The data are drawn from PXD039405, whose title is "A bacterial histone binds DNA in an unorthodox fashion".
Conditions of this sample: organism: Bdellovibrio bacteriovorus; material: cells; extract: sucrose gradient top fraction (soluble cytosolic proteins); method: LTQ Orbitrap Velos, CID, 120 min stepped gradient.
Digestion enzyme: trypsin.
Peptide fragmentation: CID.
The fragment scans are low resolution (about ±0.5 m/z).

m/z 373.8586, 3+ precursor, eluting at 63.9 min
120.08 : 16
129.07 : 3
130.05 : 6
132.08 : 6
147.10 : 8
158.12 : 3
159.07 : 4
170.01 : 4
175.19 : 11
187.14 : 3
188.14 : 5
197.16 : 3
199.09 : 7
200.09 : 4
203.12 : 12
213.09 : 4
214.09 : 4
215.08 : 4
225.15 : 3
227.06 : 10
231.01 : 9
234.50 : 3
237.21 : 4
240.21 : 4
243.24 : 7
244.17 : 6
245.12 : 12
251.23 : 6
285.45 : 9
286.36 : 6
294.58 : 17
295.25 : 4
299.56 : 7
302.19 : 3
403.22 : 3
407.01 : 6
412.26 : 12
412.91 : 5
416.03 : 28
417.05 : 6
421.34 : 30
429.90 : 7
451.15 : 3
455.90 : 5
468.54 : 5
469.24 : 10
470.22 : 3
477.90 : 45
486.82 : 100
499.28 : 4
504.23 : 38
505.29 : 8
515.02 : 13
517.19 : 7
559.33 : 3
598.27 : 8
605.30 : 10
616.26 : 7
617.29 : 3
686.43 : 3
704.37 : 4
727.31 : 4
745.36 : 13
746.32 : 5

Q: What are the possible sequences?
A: FMHVTELSR
Reliability: high, 99%
Other contenders: n/a

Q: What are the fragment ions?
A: 175.19 (y1), 504.23 (y4), 605.30 (y5), 704.37 (y6), 421.34 (y7^2), 486.82 (y8^2), 416.03 (b3), 616.26 (b5), 745.36 (b6), 245.12 (y2-NH3), 412.26 (y7-H2O^2), 477.90 (y8-H2O^2), 598.27 (b5-H2O), 727.31 (b6-H2O), 120.08 (immonium F), 417.05 (b3 M+1), 505.29 (y4 M+1), 617.29 (b5 M+1), 746.32 (b6 M+1)

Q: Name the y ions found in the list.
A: y1, y4, y5, y6, y7 and y8.

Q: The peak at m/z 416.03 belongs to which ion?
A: m/z 416.03 is due to b3, that is, the first 3 residues (FMH), charge 1+.

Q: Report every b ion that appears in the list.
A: b3, b5 and b6.

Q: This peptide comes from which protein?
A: UDP-N-acetylglucosamine 1-carboxyvinyltransferase (murA, Q6MRK7, Bdellovibrio bacteriovorus), residues 328 to 336.